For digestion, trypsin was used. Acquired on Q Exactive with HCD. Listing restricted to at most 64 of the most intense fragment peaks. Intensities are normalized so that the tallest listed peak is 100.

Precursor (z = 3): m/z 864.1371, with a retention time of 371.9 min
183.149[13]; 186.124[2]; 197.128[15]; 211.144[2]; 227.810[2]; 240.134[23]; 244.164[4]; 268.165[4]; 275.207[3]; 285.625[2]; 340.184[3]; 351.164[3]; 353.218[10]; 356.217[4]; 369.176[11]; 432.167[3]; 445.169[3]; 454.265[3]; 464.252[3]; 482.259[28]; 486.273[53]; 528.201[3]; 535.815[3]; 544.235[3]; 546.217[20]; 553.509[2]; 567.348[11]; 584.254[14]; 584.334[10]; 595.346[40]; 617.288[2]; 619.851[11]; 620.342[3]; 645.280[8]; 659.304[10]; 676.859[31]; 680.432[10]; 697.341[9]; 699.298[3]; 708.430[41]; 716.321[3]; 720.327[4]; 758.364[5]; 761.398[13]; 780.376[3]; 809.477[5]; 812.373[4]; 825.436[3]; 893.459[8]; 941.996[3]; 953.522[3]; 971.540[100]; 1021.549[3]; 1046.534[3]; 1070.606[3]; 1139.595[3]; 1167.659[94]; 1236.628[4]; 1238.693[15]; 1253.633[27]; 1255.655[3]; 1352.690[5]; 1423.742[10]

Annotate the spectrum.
[(275.207, "y2"), (761.398, "y6"), (971.540, "y8"), (486.273, "y8(2+)"), (1070.606, "y9"), (535.815, "y9(2+)"), (1167.659, "y10"), (584.334, "y10(2+)"), (1238.693, "y11"), (619.851, "y11(2+)"), (941.996, "y18(2+)"), (240.134, "b2"), (369.176, "b3"), (482.259, "b4"), (595.346, "b5"), (708.430, "b6"), (809.477, "b7"), (953.522, "b9"), (1139.595, "b11"), (1253.633, "b12"), (1352.690, "b13"), (676.859, "b13(2+)"), (1423.742, "b14"), (351.164, "b3-18"), (464.252, "b4-18"), (454.265, "a4"), (567.348, "a5"), (680.432, "a6"), (183.149, "int. PI-28"), (197.128, "int. PV"), (211.144, "int. PI"), (268.165, "int. VAP"), (340.184, "int. PIE"), (356.217, "int. EII"), (584.254, "int. PIEED"), (697.341, "int. PIEEDI")]

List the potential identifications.
[-17.0265]-QKEIIITSGGENVAPVPIEEDIKK
Estimated confidence: 0.99